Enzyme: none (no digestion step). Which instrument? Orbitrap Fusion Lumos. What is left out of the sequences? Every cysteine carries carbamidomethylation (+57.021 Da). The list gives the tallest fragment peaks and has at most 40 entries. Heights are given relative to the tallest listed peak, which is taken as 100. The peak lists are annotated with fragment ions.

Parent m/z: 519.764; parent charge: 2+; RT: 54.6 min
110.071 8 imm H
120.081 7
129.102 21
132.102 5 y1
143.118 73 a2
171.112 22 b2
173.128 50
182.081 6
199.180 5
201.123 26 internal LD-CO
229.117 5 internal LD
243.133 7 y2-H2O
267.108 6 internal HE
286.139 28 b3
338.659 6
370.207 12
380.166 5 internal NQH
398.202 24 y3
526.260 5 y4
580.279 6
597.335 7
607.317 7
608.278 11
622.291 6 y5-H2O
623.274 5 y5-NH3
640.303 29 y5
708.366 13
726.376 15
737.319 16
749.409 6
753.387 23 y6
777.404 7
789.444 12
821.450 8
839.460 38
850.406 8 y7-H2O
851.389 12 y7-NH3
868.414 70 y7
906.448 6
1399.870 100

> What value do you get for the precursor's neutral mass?
Multiplying (m/z − 1.00728) by 2 gives a neutral mass of 1037.513 Da.

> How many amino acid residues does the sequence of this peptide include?
The peptide is 9 residues long.

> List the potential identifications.
GLDLNQHEL, high, 99%

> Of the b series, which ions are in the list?
b2 and b3.